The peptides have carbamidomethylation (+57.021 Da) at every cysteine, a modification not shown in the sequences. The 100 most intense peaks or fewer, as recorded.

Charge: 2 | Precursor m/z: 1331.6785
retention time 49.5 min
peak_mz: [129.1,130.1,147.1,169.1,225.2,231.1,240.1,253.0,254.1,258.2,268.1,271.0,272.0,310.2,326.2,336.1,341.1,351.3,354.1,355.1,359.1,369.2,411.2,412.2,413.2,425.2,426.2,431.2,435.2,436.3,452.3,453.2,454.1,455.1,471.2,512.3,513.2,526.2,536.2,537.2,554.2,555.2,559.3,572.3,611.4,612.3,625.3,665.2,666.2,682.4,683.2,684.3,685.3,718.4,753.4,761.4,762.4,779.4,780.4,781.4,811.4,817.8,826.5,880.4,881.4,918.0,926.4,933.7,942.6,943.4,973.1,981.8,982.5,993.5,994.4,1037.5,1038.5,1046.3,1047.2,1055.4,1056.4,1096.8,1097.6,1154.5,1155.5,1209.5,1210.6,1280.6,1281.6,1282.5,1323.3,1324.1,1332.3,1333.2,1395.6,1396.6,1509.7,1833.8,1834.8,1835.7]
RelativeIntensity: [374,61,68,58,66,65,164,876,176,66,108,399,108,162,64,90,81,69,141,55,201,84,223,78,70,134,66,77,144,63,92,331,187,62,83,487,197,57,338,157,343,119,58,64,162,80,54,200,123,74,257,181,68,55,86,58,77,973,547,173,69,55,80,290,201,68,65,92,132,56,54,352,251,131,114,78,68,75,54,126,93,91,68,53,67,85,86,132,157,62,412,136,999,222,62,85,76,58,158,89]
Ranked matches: unassigned
Observed mass: 2661.342 Da

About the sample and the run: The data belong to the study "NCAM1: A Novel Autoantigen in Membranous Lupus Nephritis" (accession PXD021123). Biological source: Homo sapiens. Sample details: material: frozen kidney biopsy tissue; extract: IgG co-immunoprecipitation (protein G beads). Protease: trypsin. The spectra come from Orbitrap Fusion Lumos, and fragmentation was by HCD. Fragments were measured at unit resolution, so match them within 0.5 m/z.